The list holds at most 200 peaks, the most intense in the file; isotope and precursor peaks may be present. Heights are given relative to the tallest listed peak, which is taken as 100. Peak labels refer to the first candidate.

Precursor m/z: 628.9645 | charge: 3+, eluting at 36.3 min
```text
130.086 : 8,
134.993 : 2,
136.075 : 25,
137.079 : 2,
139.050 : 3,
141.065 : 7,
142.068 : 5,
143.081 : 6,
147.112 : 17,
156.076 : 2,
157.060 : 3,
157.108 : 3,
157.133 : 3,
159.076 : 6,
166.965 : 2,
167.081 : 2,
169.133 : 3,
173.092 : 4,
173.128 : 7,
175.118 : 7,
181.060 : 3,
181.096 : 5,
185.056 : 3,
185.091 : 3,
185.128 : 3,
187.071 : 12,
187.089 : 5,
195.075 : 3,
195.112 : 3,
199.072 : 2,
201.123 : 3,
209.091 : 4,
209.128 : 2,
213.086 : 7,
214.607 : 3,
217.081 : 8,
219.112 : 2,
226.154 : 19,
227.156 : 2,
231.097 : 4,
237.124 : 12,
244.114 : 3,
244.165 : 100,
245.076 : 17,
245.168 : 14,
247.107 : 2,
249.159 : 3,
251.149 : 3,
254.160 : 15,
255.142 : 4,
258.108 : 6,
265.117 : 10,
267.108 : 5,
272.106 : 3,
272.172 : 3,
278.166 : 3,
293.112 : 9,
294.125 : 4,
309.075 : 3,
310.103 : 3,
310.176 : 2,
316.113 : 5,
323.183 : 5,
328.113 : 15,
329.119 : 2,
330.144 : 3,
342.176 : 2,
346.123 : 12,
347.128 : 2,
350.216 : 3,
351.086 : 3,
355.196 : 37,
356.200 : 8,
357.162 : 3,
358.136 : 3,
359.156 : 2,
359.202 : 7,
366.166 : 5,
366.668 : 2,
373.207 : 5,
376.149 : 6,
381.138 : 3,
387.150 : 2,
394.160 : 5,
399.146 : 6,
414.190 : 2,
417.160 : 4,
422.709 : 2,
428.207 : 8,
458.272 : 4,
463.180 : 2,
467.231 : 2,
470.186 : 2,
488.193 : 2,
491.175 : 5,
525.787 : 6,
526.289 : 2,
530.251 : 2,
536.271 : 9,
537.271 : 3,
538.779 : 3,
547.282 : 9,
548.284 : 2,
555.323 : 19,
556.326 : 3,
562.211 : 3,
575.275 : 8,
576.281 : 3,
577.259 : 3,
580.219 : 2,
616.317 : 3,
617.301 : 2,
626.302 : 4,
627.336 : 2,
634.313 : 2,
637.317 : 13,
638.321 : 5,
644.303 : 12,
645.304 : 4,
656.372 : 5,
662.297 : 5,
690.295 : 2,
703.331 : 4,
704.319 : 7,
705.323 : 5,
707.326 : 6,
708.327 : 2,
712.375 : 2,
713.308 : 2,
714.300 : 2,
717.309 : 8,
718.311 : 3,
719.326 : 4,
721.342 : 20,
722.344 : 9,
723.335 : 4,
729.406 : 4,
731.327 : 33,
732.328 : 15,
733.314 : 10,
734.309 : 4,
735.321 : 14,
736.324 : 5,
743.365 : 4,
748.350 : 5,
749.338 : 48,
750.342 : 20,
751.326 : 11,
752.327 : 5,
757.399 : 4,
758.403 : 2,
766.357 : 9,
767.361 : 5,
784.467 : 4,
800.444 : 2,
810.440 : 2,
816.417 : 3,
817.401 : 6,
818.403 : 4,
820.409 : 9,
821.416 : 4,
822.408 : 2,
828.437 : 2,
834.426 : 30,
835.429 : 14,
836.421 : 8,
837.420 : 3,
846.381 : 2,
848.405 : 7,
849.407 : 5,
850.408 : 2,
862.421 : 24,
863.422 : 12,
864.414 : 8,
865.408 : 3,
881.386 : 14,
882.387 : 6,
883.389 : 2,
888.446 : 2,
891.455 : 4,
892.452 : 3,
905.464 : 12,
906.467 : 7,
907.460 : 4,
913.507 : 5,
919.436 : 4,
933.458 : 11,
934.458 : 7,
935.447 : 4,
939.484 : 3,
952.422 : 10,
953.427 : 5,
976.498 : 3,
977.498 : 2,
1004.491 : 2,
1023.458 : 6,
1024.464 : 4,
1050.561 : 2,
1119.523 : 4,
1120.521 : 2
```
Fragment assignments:
| m/z | ion |
|---|---|
| 147.11 | y1+ |
| 244.17 | y2+ |
| 373.21 | y3+ |
| 536.27 | y4+ |
| 637.32 | y5+ |
| 766.36 | y6+ |
| 881.39 | y7+ |
| 952.42 | y8+ |
| 1023.46 | y9+ |
| 254.16 | b2+ |
| 428.21 | b3+ |
| 214.61 | b3++ |
| 575.28 | b4+ |
| 749.34 | b6+ |
| 862.42 | b7+ |
| 933.46 | b8+ |
| 467.23 | b8++ |
| 1004.49 | b9+ |
| 1119.52 | b10+ |
| 130.09 | y1-NH3+ |
| 226.15 | y2-H2O+ |
| 355.20 | y3-H2O+ |
| 748.35 | y6-H2O+ |
| 731.33 | b6-H2O+ |
| 366.17 | b6-H2O++ |
| 422.71 | b7-H2O++ |
| 547.28 | a4+ |
| 721.34 | a6+ |
| 834.43 | a7+ |
| 905.46 | a8+ |
| 976.50 | a9+ |
| 143.08 | int. AA |
| 157.13 | int. LA-CO |
| 159.08 | int. AD-CO |
| 173.13 | int. SL-CO |
| 185.13 | int. LA |
| 187.07 | int. AD |
| 201.12 | int. SL |
| 213.09 | int. ET-H2O |
| 217.08 | int. DE-CO |
| 231.10 | int. ET |
| 237.12 | int. TY-CO |
| 245.08 | int. DE |
| 247.11 | int. TY-H2O |
| 258.11 | int. AAD |
| 265.12 | int. TY |
| 272.11 | int. PC(pam) |
| 293.11 | int. YE |
| 316.11 | int. ADE |
| 328.11 | int. DET-H2O |
| 346.12 | int. DET |
| 376.15 | int. ETY-H2O |
| 387.15 | int. AADE |
| 394.16 | int. ETY |
| 417.16 | int. ADET |
| 136.08 | immonium Y |
| 137.08 | immonium Y iso1 |
| 227.16 | y2-H2O+ iso1 |
| 245.17 | y2+ iso1 |
| 329.12 | int. DET-H2O iso1 |
| 347.13 | int. DET iso1 |
| 356.20 | y3-H2O+ iso1 |
| 366.67 | b6-H2O++ iso1 |
| 537.27 | y4+ iso1 |
| 548.28 | a4+ iso1 |
| 576.28 | b4+ iso1 |
| 638.32 | y5+ iso1 |
| 722.34 | a6+ iso1 |
| 732.33 | b6-H2O+ iso1 |
| 750.34 | b6+ iso1 |
| 767.36 | y6+ iso1 |
| 835.43 | a7+ iso1 |
| 863.42 | b7+ iso1 |
| 882.39 | y7+ iso1 |
| 883.39 | y7+ iso2 |
| 906.47 | a8+ iso1 |
| 934.46 | b8+ iso1 |
| 953.43 | y8+ iso1 |
| 977.50 | a9+ iso1 |
| 1024.46 | y9+ iso1 |
| 1120.52 | b10+ iso1 |
Interpretation: RPC(pam)FSSLAADETYEPK (confidence 0.90)
Modifications: propionamide on C3; Precursor mass error: -0.4 ppm; Intensity explained: 64%; Cleavages seen: 13 of 15; From protein: Albumin (ALB, A0A6I9IHM8); Position in protein: 508-523; Measured neutral mass: 1883.872 Da

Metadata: Organism(s): Vicugna pacos. Conditions of this sample: material: follicular fluid; time: preovulatory (7-9 mm follicles). Proteins were subjected to digestion with trypsin. The fragmentation method was HCD, and the measurements were made on Q Exactive.